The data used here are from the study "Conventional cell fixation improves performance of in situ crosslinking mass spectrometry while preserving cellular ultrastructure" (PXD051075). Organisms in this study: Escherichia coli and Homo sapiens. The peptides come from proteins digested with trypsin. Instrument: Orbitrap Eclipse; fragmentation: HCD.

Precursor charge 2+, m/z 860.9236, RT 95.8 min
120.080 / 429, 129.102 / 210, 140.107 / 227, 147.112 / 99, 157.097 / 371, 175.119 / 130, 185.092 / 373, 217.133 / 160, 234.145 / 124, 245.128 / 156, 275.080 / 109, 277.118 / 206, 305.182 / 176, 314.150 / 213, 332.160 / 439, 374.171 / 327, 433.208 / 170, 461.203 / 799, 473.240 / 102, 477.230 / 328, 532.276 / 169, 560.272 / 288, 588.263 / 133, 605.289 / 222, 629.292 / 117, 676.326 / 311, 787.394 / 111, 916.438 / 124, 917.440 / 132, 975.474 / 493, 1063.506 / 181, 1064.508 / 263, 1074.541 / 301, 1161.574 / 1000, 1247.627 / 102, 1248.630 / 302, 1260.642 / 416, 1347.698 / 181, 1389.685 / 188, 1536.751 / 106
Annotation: {"120.080": "F immonium", "129.102": "y1-H2O", "147.112": "y1", "157.097": "a2", "185.092": "b2", "217.133": "internal PF-CO", "234.145": "y2", "245.128": "internal PF", "277.118": "internal FE", "305.182": "y3", "314.150": "b3-H2O", "332.160": "b3", "374.171": "internal PFE", "433.208": "a4", "461.203": "b4", "473.240": "internal PFEV", "477.230": "y5", "532.276": "a5", "560.272": "b5", "588.263": "y6-NH3", "605.289": "y6", "629.292": "b6-H2O", "676.326": "y7", "975.474": "y9", "1074.541": "y10", "1161.574": "y11", "1260.642": "y12", "1389.685": "y13", "1536.751": "y14"}
Shortlist:
1) SPFEVSVDK(prop)AQGDASK [90%]
Intensity explained: 82%
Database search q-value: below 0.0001
Organism: Homo sapiens
Neutral mass: 1719.833 Da
Order taken from the database: S1-P2, D8-K9, G12-D13